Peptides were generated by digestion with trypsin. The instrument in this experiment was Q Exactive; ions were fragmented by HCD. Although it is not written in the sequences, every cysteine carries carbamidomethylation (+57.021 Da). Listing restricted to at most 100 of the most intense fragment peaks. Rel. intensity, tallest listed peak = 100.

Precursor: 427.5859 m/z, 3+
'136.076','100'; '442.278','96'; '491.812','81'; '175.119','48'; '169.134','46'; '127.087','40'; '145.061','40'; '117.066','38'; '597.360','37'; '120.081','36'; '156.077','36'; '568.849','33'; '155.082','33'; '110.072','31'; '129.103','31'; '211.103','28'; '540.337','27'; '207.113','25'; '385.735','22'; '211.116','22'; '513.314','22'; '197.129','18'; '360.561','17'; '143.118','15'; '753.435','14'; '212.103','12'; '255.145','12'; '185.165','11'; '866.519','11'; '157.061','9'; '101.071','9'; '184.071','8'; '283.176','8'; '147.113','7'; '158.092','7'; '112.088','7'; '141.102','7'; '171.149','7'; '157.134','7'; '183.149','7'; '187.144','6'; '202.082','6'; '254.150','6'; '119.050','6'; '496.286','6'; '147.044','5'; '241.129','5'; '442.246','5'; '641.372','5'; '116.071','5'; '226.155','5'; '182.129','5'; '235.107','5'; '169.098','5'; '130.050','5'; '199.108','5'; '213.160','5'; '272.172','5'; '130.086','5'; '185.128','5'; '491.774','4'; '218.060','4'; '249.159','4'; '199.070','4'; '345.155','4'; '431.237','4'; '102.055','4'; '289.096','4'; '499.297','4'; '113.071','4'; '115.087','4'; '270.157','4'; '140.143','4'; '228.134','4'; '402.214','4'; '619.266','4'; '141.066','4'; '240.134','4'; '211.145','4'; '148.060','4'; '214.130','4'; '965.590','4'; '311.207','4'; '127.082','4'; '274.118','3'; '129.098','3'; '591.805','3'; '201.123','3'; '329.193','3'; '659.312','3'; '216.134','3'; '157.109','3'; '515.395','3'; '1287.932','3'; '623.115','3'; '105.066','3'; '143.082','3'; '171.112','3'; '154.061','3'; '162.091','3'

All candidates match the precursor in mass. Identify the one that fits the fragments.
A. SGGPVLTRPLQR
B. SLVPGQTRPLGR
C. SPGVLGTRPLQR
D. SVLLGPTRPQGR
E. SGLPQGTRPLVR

Answer: A (SGGPVLTRPLQR). The counts of b and y ions that match are 10 for A, 4 for B, 4 for C, 2 for D and 4 for E.

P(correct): 0.99
Marked peaks: 442.278: y7++ | 491.812: y8++ | 175.119: y1 | 145.061: b2 | 117.066: a2 | 597.360: y11++ | 568.849: y10++ | 540.337: y9++ | 385.735: y6++ | 513.314: y4 | 360.561: y9+++ | 753.435: y6-NH3 | 212.103: GGP internal | 866.519: y7-NH3 | 101.071: immonium Q | 184.071: b3-H2O | 158.092: y1-NH3 | 112.088: immonium R-NH3 | 202.082: b3 | 254.150: GPV internal | 496.286: y4-NH3 | 965.590: y8-NH3 | 157.109: y1-H2O